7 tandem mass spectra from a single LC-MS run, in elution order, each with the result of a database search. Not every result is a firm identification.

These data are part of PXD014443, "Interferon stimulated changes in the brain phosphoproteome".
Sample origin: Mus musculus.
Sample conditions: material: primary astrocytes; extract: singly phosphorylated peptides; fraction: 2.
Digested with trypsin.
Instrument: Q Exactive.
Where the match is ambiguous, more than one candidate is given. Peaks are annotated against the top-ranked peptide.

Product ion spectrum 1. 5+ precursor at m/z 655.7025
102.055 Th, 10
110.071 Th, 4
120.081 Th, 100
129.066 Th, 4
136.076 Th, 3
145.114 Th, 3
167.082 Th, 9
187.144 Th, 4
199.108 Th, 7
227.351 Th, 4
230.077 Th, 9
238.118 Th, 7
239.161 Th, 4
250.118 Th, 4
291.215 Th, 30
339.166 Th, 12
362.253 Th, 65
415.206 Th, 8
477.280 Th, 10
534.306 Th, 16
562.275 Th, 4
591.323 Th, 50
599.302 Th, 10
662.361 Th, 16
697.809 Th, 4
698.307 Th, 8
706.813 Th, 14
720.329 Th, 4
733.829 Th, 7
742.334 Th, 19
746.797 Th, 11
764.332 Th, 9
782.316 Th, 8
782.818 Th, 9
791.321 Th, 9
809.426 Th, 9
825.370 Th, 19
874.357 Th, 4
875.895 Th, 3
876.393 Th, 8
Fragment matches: no assignments
Peptide: no confident match
Precursor neutral mass: 3273.476 Da

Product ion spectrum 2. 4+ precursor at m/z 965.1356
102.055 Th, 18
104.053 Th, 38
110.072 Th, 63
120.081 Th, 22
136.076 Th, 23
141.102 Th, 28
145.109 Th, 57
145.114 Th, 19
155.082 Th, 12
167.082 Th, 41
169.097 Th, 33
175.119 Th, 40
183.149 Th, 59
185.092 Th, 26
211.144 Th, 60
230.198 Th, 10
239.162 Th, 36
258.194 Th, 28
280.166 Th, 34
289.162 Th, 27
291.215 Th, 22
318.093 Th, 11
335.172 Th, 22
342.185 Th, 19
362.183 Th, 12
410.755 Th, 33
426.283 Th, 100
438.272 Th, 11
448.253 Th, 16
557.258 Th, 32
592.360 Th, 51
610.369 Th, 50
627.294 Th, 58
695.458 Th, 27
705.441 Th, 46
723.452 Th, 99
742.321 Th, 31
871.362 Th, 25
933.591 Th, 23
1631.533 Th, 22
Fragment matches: no assignments
Peptide: no peptide assigned
Precursor neutral mass: 3856.513 Da

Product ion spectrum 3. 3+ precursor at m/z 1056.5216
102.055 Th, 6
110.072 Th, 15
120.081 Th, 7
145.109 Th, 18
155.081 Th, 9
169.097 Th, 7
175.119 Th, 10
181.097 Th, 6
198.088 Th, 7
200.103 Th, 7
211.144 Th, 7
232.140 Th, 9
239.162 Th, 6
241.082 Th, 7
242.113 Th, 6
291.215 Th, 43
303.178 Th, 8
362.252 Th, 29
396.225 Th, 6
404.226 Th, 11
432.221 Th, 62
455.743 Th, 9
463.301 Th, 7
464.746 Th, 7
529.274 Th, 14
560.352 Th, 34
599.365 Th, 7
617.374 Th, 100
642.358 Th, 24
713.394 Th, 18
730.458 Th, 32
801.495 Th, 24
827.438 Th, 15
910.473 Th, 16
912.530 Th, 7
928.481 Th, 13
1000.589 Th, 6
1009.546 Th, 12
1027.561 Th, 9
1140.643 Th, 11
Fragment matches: no assignments
Peptide: not identified
Precursor neutral mass: 3166.543 Da

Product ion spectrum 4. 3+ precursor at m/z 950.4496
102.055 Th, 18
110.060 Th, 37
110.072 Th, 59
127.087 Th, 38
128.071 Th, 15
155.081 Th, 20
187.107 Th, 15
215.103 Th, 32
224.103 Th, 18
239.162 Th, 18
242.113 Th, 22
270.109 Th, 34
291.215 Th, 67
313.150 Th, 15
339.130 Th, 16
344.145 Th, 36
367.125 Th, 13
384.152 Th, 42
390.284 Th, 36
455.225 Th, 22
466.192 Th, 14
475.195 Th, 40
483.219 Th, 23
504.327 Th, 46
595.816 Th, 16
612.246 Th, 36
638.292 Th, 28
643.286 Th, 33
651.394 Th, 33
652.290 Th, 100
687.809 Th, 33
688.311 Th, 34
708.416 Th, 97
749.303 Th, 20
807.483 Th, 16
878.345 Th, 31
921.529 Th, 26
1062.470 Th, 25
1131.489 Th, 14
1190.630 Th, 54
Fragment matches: no assignments
Peptide: not identified
Precursor neutral mass: 2848.327 Da

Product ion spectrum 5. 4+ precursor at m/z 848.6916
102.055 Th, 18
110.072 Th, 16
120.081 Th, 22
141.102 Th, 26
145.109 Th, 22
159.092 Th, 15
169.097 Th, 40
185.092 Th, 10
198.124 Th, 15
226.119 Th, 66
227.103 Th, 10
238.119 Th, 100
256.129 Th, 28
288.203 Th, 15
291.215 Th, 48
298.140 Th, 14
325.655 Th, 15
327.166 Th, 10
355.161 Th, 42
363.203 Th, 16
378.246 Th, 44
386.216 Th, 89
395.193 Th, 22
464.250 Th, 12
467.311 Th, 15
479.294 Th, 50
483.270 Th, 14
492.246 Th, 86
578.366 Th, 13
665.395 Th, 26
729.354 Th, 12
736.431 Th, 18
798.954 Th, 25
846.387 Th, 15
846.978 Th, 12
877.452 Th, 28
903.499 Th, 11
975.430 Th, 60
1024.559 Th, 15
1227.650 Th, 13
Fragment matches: no assignments
Peptide: none found
Precursor neutral mass: 3390.737 Da

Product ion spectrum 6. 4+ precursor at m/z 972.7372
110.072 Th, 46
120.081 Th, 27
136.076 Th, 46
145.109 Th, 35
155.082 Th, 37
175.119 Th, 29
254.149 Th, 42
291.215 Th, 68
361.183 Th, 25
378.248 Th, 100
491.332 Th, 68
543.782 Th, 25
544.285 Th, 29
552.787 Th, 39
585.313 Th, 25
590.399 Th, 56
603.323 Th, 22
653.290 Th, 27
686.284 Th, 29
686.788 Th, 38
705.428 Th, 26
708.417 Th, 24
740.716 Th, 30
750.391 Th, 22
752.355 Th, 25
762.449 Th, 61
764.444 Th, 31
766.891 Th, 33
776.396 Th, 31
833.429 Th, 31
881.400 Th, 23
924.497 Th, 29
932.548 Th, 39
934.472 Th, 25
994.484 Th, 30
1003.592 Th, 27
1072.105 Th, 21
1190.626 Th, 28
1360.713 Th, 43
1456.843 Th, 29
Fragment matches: no assignments
Peptide: no confident match
Precursor neutral mass: 3886.920 Da

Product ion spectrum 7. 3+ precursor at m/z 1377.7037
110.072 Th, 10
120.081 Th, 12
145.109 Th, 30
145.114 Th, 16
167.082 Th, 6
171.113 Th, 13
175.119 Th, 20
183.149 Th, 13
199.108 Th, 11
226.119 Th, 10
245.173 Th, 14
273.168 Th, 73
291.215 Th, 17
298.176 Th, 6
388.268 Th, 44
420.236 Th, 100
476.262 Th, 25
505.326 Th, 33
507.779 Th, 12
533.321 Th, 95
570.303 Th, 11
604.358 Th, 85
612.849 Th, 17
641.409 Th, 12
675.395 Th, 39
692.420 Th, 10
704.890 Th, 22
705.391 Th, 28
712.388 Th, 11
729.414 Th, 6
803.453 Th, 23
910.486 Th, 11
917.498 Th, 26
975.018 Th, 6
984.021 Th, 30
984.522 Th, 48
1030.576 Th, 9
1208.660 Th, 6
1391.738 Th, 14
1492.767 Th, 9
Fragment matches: no assignments
Peptide: unassigned
Precursor neutral mass: 4130.089 Da